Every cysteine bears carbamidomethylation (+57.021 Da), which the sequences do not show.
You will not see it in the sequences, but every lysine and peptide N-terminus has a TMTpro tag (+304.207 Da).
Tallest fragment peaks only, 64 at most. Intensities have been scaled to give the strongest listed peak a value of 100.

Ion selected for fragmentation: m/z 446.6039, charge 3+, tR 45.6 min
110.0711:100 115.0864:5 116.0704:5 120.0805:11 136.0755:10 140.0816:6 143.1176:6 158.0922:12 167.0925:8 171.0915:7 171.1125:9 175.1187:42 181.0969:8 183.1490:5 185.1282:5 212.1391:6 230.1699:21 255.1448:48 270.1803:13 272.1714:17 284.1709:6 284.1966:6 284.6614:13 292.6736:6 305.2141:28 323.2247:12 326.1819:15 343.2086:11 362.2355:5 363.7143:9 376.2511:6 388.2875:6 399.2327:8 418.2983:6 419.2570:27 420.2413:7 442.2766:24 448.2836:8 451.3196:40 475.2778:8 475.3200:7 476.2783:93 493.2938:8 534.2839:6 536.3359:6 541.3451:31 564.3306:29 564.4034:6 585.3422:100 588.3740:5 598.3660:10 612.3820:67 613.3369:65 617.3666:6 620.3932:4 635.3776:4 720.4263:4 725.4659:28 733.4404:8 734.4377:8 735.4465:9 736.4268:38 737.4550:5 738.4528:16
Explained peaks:
175.12: y1
272.17: y2
343.21: y3
442.28: y4
541.35: y5
612.38: y6
725.47: y7
419.26: b1
476.28: b2
613.34: b3
363.71: b4++
399.23: b5++
158.09: y1-NH3
255.14: y2-NH3
326.18: y3-NH3
448.28: a2
585.34: a3
143.12: internal-AV-CO
171.11: internal-AV
185.13: internal-LA
270.18: internal-AVV
284.20: internal-LAV
110.07: imm H
305.21: whole tag
Top candidate: NGHLAVVAPR, 0.99
PTMs: only the fixed ones | Formula: C53[13C]7H101N17[15N]2O15 | Calculated monoisotopic mass: 1336.7900 Da | Precursor error: -0.1 ppm | Backbone bonds with an ion: 9 of 9 | Protein match: Unconventional myosin-Ic (Myo1c, Q9WTI7) | Species: Mus musculus | Precursor neutral mass: 1336.790 Da | Order not fixed by the main ion series: none

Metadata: The sample analysed here came from Mus musculus. Recorded for this sample: material: chondrocytes; extract: total protein (unenriched); fraction: 05. Proteins were subjected to digestion with trypsin. Source instrument: Orbitrap Fusion Lumos.